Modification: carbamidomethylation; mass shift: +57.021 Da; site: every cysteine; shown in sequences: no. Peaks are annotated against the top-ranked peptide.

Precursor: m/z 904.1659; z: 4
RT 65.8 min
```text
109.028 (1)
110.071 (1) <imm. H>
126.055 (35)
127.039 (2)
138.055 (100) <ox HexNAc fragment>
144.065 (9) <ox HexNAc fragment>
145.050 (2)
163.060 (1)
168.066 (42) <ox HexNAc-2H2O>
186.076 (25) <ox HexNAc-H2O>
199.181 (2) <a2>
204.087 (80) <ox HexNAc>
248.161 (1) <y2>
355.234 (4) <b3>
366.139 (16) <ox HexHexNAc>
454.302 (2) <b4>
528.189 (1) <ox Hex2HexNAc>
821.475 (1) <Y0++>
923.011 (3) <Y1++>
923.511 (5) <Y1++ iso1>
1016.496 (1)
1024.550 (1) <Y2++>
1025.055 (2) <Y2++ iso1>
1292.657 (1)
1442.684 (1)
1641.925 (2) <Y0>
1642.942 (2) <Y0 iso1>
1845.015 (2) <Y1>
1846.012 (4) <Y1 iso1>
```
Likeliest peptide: LLQVVYLHSNNITK plus an N-glycan near 1972 Da; its composition is open
How sure: strong
Precursor neutral mass: 3612.634 Da

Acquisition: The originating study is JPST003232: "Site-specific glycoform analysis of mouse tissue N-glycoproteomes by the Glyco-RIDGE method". The sample under study is from Mus musculus. Conditions of this sample: material: pancreas. The proteins had been digested by trypsin. Instrument used: LTQ Orbitrap Velos.